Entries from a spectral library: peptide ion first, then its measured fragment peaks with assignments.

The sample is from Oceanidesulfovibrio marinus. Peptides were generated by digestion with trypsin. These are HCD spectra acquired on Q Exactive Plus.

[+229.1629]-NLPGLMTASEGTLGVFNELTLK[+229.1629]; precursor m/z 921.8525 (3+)
m=199.071;h=35
m=213.160;h=69
m=230.170;h=78 = whole tag
m=243.134;h=67
m=290.080;h=49
m=297.155;h=268
m=312.155;h=128
m=330.165;h=48
m=342.201;h=43
m=376.275;h=673 = y(1)
m=377.112;h=41
m=396.223;h=42
m=404.723;h=37
m=411.223;h=52
m=413.728;h=59
m=446.244;h=40
m=449.247;h=121
m=457.296;h=121 = b(2)
m=457.760;h=78
m=469.769;h=75
m=478.776;h=39
m=481.240;h=109
m=489.359;h=125 = y(2)
m=504.272;h=58
m=505.287;h=64
m=505.318;h=79
m=513.276;h=410
m=545.313;h=591
m=548.808;h=62
m=554.300;h=55
m=562.341;h=273
m=562.811;h=1000
m=580.309;h=85
m=590.407;h=148 = y(3)
m=619.353;h=300
m=683.874;h=116
m=693.395;h=47
m=703.491;h=88 = y(4)
m=711.386;h=73
m=718.385;h=84
m=722.370;h=194
m=724.453;h=87 = b(5)
m=727.390;h=60
m=729.397;h=399
m=809.402;h=332
m=832.531;h=39 = y(5)
m=855.496;h=91 = b(6)
m=897.487;h=120
m=938.444;h=185
m=946.576;h=74 = y(6)
m=956.546;h=46 = b(7)
m=1025.546;h=234
m=1027.577;h=89 = b(8)
m=1093.645;h=101 = y(7)
m=1098.475;h=489
m=1124.616;h=180
m=1192.714;h=35 = y(8)
m=1197.543;h=304
m=1237.700;h=58
m=1249.733;h=77 = y(9)
m=1310.628;h=40
m=1366.744;h=52
m=1397.664;h=68
m=1526.708;h=36
Probability: 99%

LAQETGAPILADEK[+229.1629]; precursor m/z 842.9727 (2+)
m=101.071;h=162 = Q immonium
m=110.072;h=63
m=112.731;h=33
m=157.133;h=46 = a(2)
m=175.119;h=34
m=183.149;h=65 = internal PI-CO
m=185.128;h=94 = b(2)
m=200.103;h=96 = internal AQ
m=211.144;h=47 = internal PI
m=230.113;h=76 = internal TGA
m=230.170;h=123 = whole tag
m=240.098;h=31 = internal QE-H2O
m=241.082;h=38
m=248.180;h=98
m=258.108;h=180 = internal QE
m=263.139;h=74
m=288.118;h=33 = internal ETG
m=313.186;h=170 = b(3)
m=329.144;h=65 = internal AQE
m=341.145;h=100 = internal QET-H2O
m=359.156;h=89 = internal QET
m=376.275;h=209 = y(1)
m=381.141;h=35
m=399.150;h=57
m=412.182;h=33
m=414.234;h=41 = a(4)
m=442.229;h=57 = b(4)
m=452.177;h=34
m=454.229;h=49
m=469.205;h=32
m=470.186;h=105
m=472.241;h=32
m=498.255;h=32
m=505.318;h=272 = y(2)
m=507.804;h=75 = y(7)^2+
m=525.266;h=73 = b(5)-H2O
m=543.276;h=47 = b(5)
m=558.252;h=35
m=583.274;h=48 = b(6)-NH3
m=600.298;h=39 = b(6)
m=620.345;h=167 = y(3)
m=626.316;h=34
m=653.326;h=77 = b(7)-H2O
m=654.320;h=36
m=671.336;h=73 = b(7)
m=691.382;h=237 = y(4)
m=741.904;h=32 = y(12)-H2O^2+
m=747.016;h=40
m=804.466;h=215 = y(5)
m=810.907;h=42
m=821.440;h=38
m=917.549;h=36 = y(6)
m=922.482;h=32
m=996.595;h=32 = y(7)-H2O
m=997.474;h=33
m=1014.603;h=1000 = y(7)
m=1067.507;h=43
m=1068.512;h=61
m=1085.639;h=75 = y(8)
m=1142.661;h=217 = y(9)
m=1166.575;h=50
m=1167.580;h=57
m=1243.710;h=124 = y(10)
m=1372.755;h=56 = y(11)
Probability: 99%

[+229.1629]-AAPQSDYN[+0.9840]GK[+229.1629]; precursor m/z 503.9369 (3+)
m=110.072;h=158
m=115.087;h=70
m=136.076;h=942 = Y immonium
m=149.045;h=385
m=150.043;h=70
m=156.077;h=180
m=158.092;h=96
m=167.055;h=591
m=168.054;h=109
m=175.119;h=458
m=185.092;h=94
m=221.084;h=86
m=226.118;h=122
m=230.170;h=342 = whole tag
m=235.152;h=66
m=239.095;h=162
m=240.095;h=83
m=243.665;h=135
m=248.181;h=97
m=251.102;h=115
m=255.108;h=74
m=258.090;h=69
m=279.097;h=68
m=281.050;h=190
m=299.061;h=1000
m=299.181;h=77
m=301.207;h=96 = b(1)
m=313.150;h=241 = internal PQS
m=336.762;h=101
m=344.976;h=225
m=345.976;h=229
m=359.028;h=178
m=360.028;h=226
m=365.697;h=90
m=372.244;h=729 = b(2)
m=375.234;h=71
m=376.275;h=178 = y(1)
m=414.223;h=159
m=415.036;h=186
m=416.037;h=523
m=426.234;h=69
m=433.297;h=713 = y(2)
m=450.279;h=666
m=456.231;h=134
m=471.782;h=273
m=472.771;h=76
m=474.767;h=74
m=475.271;h=87
m=482.289;h=678
m=486.324;h=261
m=487.306;h=225
m=489.287;h=163
m=527.331;h=93
m=535.816;h=75
m=542.764;h=146
m=548.324;h=489 = y(3)
m=555.300;h=199
m=593.327;h=162
m=597.355;h=166 = b(4)
m=652.349;h=97
m=654.364;h=83
m=711.387;h=123 = y(4)
m=799.414;h=225 = b(6)
m=914.448;h=68
Probability: 99%

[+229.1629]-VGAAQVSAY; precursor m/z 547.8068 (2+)
m=101.071;h=55 = Q immonium
m=102.055;h=19
m=110.072;h=56
m=120.081;h=43
m=133.043;h=25
m=136.076;h=115 = Y immonium
m=159.076;h=54
m=165.055;h=35
m=169.097;h=44
m=173.092;h=47
m=175.119;h=63
m=176.159;h=25
m=181.097;h=32
m=182.081;h=179 = y(1)
m=199.108;h=21
m=200.103;h=25 = internal GAA
m=201.102;h=19
m=220.536;h=25
m=227.102;h=19
m=230.170;h=267 = whole tag
m=248.181;h=77
m=253.118;h=66 = y(2)
m=264.671;h=76
m=273.184;h=34
m=280.129;h=28
m=297.155;h=24
m=328.700;h=66
m=329.238;h=39 = b(1)
m=341.671;h=26
m=374.223;h=35
m=376.132;h=19
m=376.275;h=185
m=393.234;h=34
m=404.231;h=21
m=412.745;h=34
m=428.234;h=33
m=432.264;h=19
m=433.297;h=39
m=442.323;h=30
m=457.297;h=116 = b(3)
m=459.787;h=19
m=489.359;h=24
m=506.317;h=36
m=515.339;h=1000
m=528.334;h=213 = b(4)
m=533.320;h=35
m=545.362;h=23
m=588.354;h=40
m=602.444;h=36
m=605.387;h=35
m=628.399;h=19 = a(5)
m=656.393;h=280 = b(5)
m=717.469;h=21
m=727.464;h=19 = a(6)
m=755.463;h=54 = b(6)
m=774.377;h=26
m=824.485;h=33 = b(7)-H2O
m=842.495;h=37 = b(7)
m=871.547;h=24
m=872.547;h=38
m=875.553;h=23
m=935.523;h=23
m=936.527;h=28
m=939.540;h=27
Probability: 99%

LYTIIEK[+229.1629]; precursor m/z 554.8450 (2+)
m=101.071;h=20
m=102.055;h=18 = E immonium
m=110.071;h=139
m=120.081;h=60
m=136.075;h=409 = Y immonium
m=156.077;h=25
m=169.133;h=88
m=173.149;h=20
m=175.118;h=87
m=176.160;h=30
m=187.144;h=340 = internal TI-CO
m=197.128;h=61 = internal TI-H2O
m=199.180;h=57 = internal II-CO
m=215.139;h=184 = internal TI
m=220.471;h=43
m=220.486;h=43
m=227.175;h=49 = internal II
m=230.170;h=267 = whole tag
m=243.133;h=47 = internal IE
m=247.107;h=53 = internal YT-H2O
m=248.180;h=105
m=249.159;h=555 = a(2)
m=265.118;h=65 = internal YT
m=277.154;h=372 = b(2)
m=309.704;h=59
m=310.212;h=22 = internal TII-H2O
m=328.202;h=31
m=328.223;h=44 = internal TII
m=332.197;h=61
m=334.175;h=40
m=344.213;h=30
m=360.191;h=431 = b(3)-H2O
m=374.695;h=38
m=376.275;h=521 = y(1)
m=378.201;h=333 = b(3)
m=399.187;h=17
m=407.765;h=34 = y(5)-H2O^2+
m=432.250;h=26
m=433.296;h=17
m=445.280;h=113
m=463.291;h=27
m=473.275;h=105 = b(4)-H2O
m=473.329;h=22
m=487.305;h=53 = y(2)-H2O
m=489.296;h=20 = y(6)-H2O^2+
m=489.359;h=24
m=495.256;h=27
m=497.788;h=19
m=504.316;h=32
m=505.317;h=769 = y(2)
m=537.276;h=32
m=538.262;h=27
m=545.837;h=35 = precursor-H2O^2+
m=600.393;h=17 = y(3)-H2O
m=602.369;h=19
m=617.399;h=20
m=618.401;h=1000 = y(3)
m=731.485;h=236 = y(4)
m=832.532;h=261 = y(5)
m=842.521;h=19
m=949.567;h=28
m=950.571;h=30
m=951.571;h=35
m=953.575;h=31
Probability: 98%